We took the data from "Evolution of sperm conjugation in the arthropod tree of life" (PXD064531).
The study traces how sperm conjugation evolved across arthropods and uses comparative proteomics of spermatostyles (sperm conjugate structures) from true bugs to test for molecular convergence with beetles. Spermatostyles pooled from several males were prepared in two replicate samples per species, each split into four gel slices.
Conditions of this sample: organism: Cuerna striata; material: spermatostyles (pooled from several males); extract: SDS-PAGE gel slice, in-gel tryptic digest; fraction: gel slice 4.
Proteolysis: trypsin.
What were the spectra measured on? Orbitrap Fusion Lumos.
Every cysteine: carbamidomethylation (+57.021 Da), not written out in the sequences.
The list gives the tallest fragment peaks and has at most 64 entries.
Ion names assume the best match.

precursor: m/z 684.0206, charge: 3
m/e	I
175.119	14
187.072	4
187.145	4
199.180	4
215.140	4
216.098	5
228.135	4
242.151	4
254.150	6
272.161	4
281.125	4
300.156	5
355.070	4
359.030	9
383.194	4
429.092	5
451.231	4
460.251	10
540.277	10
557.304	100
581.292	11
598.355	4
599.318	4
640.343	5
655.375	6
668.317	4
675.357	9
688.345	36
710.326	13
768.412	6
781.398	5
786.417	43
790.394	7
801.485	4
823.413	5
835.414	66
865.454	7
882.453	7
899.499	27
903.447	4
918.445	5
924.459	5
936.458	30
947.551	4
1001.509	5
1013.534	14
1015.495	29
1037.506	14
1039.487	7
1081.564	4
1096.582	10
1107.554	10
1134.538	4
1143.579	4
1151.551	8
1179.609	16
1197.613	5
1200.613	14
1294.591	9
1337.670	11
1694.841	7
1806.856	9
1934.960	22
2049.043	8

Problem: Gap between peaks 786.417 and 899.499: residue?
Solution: The difference is 113.082, which corresponds to leucine or isoleucine (L/I), residue mass 113.084.

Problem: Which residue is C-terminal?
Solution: Arginine, i.e. R.

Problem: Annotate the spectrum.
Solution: y1 at 175.119, internal-NT at 216.098, internal-IN at 228.135, internal-LQ at 242.151, internal-PGV at 254.150, internal-PGVE at 383.194, y4 at 460.251, y5-NH3 at 540.277, y5 at 557.304, b5 at 598.355, b11-H2O++ at 599.318, b6 at 655.375, y6 at 688.345, b7-H2O at 768.412, b7 at 786.417, y7 at 835.414, b8 at 899.499, y8-H2O at 918.445, y8 at 936.458, b9 at 1013.534, y9 at 1037.506, b10-H2O at 1096.582, y10 at 1151.551

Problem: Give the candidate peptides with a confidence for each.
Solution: KLQIDGMINTTFMPGVER
Probability: 0.99
Alternative assignments: none
Apparently also in the isolation window: M[Oxidation]LQQM[Oxidation]EAFDTLEMQFR/3 at m/z 683.97, with y5 at 710.326, y6 at 823.413, y7 at 924.459, y8 at 1039.487